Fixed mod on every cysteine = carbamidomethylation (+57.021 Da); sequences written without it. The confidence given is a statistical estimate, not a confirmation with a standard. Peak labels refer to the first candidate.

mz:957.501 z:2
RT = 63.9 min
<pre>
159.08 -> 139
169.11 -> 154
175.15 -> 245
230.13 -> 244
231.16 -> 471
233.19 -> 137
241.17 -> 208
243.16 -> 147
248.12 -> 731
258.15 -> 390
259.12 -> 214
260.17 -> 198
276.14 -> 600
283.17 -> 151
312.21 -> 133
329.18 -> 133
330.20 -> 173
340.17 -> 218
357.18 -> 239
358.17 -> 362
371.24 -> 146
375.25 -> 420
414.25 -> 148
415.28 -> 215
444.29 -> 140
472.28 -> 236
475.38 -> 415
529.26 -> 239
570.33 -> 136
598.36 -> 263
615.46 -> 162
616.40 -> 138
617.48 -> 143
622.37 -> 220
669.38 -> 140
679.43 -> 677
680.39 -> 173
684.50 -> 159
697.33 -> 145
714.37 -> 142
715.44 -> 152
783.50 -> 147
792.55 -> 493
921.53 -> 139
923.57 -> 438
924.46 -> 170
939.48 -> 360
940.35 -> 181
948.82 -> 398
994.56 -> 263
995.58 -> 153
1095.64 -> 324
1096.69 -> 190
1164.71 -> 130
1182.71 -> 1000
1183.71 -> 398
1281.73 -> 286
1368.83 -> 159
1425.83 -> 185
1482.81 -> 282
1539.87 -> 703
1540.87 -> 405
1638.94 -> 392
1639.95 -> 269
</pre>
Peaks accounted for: 243.16 = y2-NH3 | 248.12 = a2 | 258.15 = b2-H2O | 276.14 = b2 | 357.18 = b3-H2O | 358.17 = b3-NH3 | 371.24 = y3-NH3 | 375.25 = b3 | 414.25 = b4-H2O | 415.28 = b4-NH3 | 472.28 = b5-NH3 | 475.38 = y4 | 529.26 = b6-NH3 | 615.46 = b7-H2O | 622.37 = y5 | 679.43 = y6 | 680.39 = y6+i | 714.37 = b8-H2O | 715.44 = b8-NH3 | 792.55 = y7 | 923.57 = y8 | 924.46 = y8+i | 948.82 = precursor-H2O(2+) | 994.56 = y9 | 995.58 = y9+i | 1095.64 = y10 | 1096.69 = y10+i | 1164.71 = y11-H2O | 1182.71 = y11 | 1183.71 = y11+i | 1281.73 = y12 | 1368.83 = y13 | 1425.83 = y14 | 1482.81 = y15 | 1539.87 = y16 | 1540.87 = y16+i | 1638.94 = y17 | 1639.95 = y17+i
Putative peptide: QFVGGGSVSTAMLGFSQLK (99%)
Formula: C85H136N22O26S
Monoisotopic mass: 1912.9717 Da
Cleavages seen: 14 of 18
Source protein: Archaic translocase outer mitochondrial membrane 40 (Tb09.211.1240, Q38E31)
Measured neutral mass: 1912.987 Da

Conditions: Species: Trypanosoma brucei. Sample conditions: strain: procyclic form 29-13; material: mitochondrial extract; extract: streptavidin pulldown of biotinylated proteins; genotype: RESC8-TurboID, RESC14 RNAi. The proteins underwent trypsin digestion. Mass spectrometer Orbitrap Fusion Lumos, fragmentation HCD. MS2 resolution: low (0.5 m/z tolerance).